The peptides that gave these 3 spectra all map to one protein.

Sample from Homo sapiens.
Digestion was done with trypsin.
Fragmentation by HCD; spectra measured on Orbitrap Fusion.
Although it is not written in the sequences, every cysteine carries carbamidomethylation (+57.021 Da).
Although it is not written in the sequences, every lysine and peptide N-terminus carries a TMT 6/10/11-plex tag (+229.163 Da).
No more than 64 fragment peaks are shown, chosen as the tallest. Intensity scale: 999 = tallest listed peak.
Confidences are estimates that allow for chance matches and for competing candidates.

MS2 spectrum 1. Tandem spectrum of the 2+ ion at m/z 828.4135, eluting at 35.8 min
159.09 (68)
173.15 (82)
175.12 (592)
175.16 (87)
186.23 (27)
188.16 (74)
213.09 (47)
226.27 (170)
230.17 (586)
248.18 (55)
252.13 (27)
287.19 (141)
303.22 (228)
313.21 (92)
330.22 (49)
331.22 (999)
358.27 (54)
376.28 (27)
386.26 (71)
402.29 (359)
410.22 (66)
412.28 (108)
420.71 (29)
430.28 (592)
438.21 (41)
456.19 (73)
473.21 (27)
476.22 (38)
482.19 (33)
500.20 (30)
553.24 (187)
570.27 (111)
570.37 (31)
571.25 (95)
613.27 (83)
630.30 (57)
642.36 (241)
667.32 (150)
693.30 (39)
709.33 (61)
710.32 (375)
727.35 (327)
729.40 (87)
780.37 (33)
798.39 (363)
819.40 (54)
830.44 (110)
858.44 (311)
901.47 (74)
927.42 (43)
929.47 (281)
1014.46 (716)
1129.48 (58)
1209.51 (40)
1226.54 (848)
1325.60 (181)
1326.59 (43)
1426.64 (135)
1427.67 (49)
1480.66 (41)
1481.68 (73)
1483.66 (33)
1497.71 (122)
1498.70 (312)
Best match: TVPDSEAPPGWDR, 0.99
Peak identities:
y1: 175.12
y3: 476.22
y5: 630.30
y6: 727.35
y7: 798.39
y8: 927.42
y9: 1014.46
y10: 1129.48
y11: 1226.54
y12: 1325.60
b1: 331.22
b2: 430.28
b4: 642.36
b5: 729.40
b6: 858.44
b7: 929.47
y5-NH3: 613.27
y6-H2O: 709.33
y6-NH3: 710.32
y7-H2O: 780.37
y11-NH3: 1209.51
a1: 303.22
a2: 402.29
a6: 830.44
a7: 901.47
precursor-H2O^2+: 819.40
int. PD: 213.09
int. PPG: 252.13
int. PPGW: 438.21
int. PGWD: 456.19
int. PDSEA: 500.20
int. PPGWD: 553.24
immonium W: 159.09
cleaved tag: 230.17

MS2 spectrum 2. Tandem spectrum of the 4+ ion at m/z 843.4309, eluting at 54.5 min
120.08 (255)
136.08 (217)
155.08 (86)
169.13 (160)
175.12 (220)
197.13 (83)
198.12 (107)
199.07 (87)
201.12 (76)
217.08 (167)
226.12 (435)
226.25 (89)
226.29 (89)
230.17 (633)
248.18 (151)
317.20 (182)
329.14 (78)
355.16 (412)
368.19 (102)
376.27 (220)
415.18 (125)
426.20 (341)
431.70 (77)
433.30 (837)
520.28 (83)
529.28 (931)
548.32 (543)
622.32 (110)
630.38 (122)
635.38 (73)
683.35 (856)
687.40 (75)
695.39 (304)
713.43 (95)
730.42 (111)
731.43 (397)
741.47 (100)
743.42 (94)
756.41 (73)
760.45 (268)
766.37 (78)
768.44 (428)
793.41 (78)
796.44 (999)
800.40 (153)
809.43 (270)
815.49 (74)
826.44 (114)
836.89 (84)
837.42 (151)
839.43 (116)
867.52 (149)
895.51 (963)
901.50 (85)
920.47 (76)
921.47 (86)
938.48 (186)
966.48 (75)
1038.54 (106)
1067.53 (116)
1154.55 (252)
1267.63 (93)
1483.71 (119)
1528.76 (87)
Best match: SPDPGIVPQEAPVGNSLSELSEENFDGK, 0.99
Peak identities:
y1: 376.27
y2: 433.30
y3: 548.32
y4: 695.39
y5: 809.43
y6: 938.48
y8: 1154.55
y9: 1267.63
y11: 1483.71
b1: 317.20
b3: 529.28
b5: 683.35
b6: 796.44
b7: 895.51
y6-H2O: 920.47
a6: 768.44
int. PG: 155.08
int. VP-CO: 169.13
int. VP: 197.13
int. PQ-CO: 198.12
int. SE-H2O: 199.07
int. SL: 201.12
int. SE: 217.08
int. PQ: 226.12
int. QEA: 329.14
int. PQE: 355.16
int. PVGN: 368.19
int. PQEA: 426.20
int. PQEAPV: 622.32
immonium F: 120.08
cleaved tag: 230.17
y6-H2O 13C: 921.47

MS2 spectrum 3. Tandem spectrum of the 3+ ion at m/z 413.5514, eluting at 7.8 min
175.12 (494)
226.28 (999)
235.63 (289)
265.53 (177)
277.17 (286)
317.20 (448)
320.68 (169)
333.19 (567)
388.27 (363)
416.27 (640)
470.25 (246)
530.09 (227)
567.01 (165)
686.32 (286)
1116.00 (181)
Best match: SVHSEHSAR, 0.99
Peak identities:
y1: 175.12
y3: 333.19
y4: 470.25
y4^2+: 235.63
y6: 686.32
b1: 317.20
b2: 416.27
b3^2+: 277.17
a2: 388.27

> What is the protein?
Protein transport protein Sec16A (SEC16A, O15027).